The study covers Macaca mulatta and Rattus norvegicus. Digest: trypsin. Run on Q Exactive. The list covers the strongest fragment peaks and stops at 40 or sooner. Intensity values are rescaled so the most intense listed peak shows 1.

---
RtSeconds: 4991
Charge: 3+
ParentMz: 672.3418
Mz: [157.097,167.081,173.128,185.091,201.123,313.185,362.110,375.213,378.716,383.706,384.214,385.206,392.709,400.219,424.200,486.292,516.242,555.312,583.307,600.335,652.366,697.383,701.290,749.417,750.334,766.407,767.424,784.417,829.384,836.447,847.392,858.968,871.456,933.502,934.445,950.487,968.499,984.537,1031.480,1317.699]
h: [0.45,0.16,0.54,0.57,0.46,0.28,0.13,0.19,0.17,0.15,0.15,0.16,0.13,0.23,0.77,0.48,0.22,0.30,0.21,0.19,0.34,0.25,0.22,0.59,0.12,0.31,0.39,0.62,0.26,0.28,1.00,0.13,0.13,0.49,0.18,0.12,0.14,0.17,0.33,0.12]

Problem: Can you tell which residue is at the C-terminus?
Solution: Lysine, i.e. K.

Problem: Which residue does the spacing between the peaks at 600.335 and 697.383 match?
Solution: The match is proline (P): gap 97.048, residue mass 97.053.

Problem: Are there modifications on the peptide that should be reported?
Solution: Yes, it has phosphorylation on S15.

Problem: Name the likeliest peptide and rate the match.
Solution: LSPSKSPSLSPSPPS[Phospho]PLEK
Assignment confidence: very strong, 99%

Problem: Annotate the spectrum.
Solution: 157.097 int(SP-CO) | 167.081 int(SP-H2O) | 173.128 a2 | 185.091 int(SP) | 201.123 b2 | 313.185 int(PSK) | 362.110 int(PPS[Phospho]) | 375.213 y7-H3PO4++ | 383.706 b8-H2O++ | 385.206 b4 | 392.709 b8++ | 400.219 int(SPSK) | 424.200 y7++ | 486.292 y4 | 516.242 y9++ | 555.312 y5-H3PO4 | 583.307 b6-NH3 | 600.335 b6 | 652.366 y6-H3PO4 | 697.383 b7 | 701.290 int(PPS[Phospho]PLE) | 749.417 y7-H3PO4 | 750.334 y6 | 766.407 b8-H2O | 784.417 b8 | 829.384 y7-H2O | 836.447 y8-H3PO4 | 847.392 y7 | 858.968 y17-H3PO4++ | 933.502 y9-H3PO4 | 984.537 b10 | 1031.480 y9 | 1317.699 y13-H3PO4

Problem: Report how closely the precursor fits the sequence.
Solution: That is an error of +0.6 ppm, since the calculated m/z is 672.3414.